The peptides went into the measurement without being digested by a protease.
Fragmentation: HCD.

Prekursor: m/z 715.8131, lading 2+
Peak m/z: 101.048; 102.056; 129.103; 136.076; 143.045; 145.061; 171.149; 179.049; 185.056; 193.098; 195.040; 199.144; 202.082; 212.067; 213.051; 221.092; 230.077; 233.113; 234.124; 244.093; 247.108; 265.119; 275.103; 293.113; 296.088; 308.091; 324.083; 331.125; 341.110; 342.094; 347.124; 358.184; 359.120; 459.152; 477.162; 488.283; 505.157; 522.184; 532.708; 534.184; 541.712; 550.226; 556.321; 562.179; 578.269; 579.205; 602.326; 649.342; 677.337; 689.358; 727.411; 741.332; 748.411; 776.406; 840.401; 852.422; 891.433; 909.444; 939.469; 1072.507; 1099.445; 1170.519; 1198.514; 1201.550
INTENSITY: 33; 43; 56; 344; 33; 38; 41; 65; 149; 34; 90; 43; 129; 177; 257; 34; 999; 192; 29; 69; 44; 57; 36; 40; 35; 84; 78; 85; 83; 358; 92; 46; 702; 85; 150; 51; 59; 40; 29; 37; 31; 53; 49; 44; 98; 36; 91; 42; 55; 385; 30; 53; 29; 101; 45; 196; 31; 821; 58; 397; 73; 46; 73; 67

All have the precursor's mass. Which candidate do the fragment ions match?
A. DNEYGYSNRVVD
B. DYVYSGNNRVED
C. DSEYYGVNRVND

The answer is A. Totals of matched b and y ions: 15 for A, 0 for B and 0 for C.

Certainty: 99%
Fragment assignments:
230.077 b2
909.444 y8
359.120 b3
1072.507 y9
689.358 y6
342.094 b3-17
136.076 Imm-Y
213.051 b2-17
852.422 y7
233.113 y2
212.067 b2-18
202.082 a2
602.326 y5
331.125 a3
341.110 b3-18
1198.514 b10
1099.445 b9
244.093 NE internal
1201.550 y10
505.157 b4-17
265.119 EY-28 internal
550.226 b9^2+
488.283 y4
358.184 SNR internal
1170.519 a10
562.179 b5-17
102.056 Imm-E
199.144 VV internal
171.149 VV-28 internal
522.184 b4
293.113 EY internal
579.205 b5
275.103 EY-18 internal
193.098 YG-28 internal
221.092 YG internal
541.712 b9-17^2+
891.433 y8-18